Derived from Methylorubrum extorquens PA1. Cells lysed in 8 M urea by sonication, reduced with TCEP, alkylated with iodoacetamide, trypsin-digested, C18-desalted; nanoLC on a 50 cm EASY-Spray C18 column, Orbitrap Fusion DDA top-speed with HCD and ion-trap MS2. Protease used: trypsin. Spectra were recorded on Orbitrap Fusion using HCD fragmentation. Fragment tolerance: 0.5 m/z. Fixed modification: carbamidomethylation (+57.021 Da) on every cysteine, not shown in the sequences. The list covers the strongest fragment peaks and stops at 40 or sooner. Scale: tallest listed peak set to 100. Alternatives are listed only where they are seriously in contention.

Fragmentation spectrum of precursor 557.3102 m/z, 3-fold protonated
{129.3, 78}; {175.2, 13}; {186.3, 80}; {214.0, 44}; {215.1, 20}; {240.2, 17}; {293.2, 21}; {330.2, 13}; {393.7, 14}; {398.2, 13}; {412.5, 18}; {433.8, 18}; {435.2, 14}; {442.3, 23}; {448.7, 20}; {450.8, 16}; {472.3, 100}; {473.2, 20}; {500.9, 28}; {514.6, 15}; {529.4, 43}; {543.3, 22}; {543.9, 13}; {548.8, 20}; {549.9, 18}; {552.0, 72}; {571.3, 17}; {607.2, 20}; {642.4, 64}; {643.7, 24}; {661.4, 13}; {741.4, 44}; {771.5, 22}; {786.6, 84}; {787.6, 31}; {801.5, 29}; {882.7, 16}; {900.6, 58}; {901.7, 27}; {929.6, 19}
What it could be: {"KAEEITEKVGIPAER": 0.99}
PTMs: none
Theoretical neutral mass: 1668.9046 Da
Precursor error: +2.5 ppm
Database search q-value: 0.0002
Measured neutral mass: 1668.909 Da
Peak annotations: {"175.2": "y(1)", "472.3": "y(4)", "293.2": "y(5)++", "642.4": "y(6)", "741.4": "y(7)", "435.2": "y(8)++", "607.2": "y(11)++", "771.5": "y(14)++", "571.3": "b(5)", "801.5": "b(7)", "929.6": "b(8)", "543.3": "b(10)++", "473.2": "y(4) iso1"}